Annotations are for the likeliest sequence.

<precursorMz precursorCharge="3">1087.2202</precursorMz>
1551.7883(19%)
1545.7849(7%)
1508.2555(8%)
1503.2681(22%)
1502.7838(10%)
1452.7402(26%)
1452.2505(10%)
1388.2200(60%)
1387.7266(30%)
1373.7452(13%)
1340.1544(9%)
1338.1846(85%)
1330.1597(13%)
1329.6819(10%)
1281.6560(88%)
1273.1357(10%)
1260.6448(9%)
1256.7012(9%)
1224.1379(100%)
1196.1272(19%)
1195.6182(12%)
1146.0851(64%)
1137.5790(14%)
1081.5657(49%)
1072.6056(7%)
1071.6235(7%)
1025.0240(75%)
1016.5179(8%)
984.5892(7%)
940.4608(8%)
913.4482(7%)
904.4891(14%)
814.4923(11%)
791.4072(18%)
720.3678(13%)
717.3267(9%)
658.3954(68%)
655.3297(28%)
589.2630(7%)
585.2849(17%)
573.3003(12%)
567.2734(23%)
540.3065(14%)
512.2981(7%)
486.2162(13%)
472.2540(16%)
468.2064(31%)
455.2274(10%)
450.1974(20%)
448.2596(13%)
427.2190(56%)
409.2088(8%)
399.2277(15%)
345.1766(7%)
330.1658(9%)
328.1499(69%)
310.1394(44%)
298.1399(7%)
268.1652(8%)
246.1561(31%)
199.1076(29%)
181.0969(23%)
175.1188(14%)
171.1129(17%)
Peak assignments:
y1+	175.1188
y2+	246.1561
y4+	472.2540
y5+	573.3003
y6+	720.3678
y7+	791.4072
y8+	904.4891
y11+	1260.6448
y12+	1373.7452
y14+	1545.7849
y18++	1025.0240
y19++	1081.5657
y20++	1146.0851
y21++	1195.6182
y22++	1224.1379
y23++	1281.6560
y24++	1338.1846
y25++	1387.7266
y26++	1452.2505
y27++	1502.7838
b5+	486.2162
b6+	585.2849
y4-NH3+	455.2274
y9-NH3+	1016.5179
y20-NH3++	1137.5790
y23-NH3++	1273.1357
y24-NH3++	1329.6819
b5-H2O+	468.2064
b6-H2O+	567.2734
int PT-CO	171.1129
int PT-H2O	181.0969
int PT	199.1076
int PEA	298.1399
int PTE-H2O	310.1394
int PTE	328.1499
int TEV	330.1658
int PTEV	427.2190
int PTEVL	540.3065
int PTEVLD	655.3297
y21++ isotope	1196.1272
y25++ isotope	1388.2200
y26++ isotope	1452.7402
Matches:
#1 SAPTEVLDGVELPSYRGDIINELAFTPEAR, 0.99
PTMs: none
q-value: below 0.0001
Source protein: Phospho-2-dehydro-3-deoxyheptonate aldolase (SPO1942, Q5LS28)
Taxon: Ruegeria pomeroyi
Observed mass: 3258.639 Da
Order taken from the database: S1-P3, P13-R16, G17-D18, I20-E22, P27-E28
Likely co-fragmented peptide: LSQMEQPVLVDTGFSGPSEGQSGLGVPLGMLK (3+, m/z 1086.89): y4+ 448.2596, b5+ 589.2630, y6+ 658.3954, b6+ 717.3267, b8+ 913.4482, y10+ 984.5892, y11+ 1071.6235, y13+ 1256.7012

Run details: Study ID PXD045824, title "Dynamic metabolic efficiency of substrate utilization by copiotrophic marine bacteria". Species listed for the study: Alteromonas macleodii and Ruegeria pomeroyi DSS-3. Protease for the digest: trypsin. Spectrometer: Orbitrap Fusion.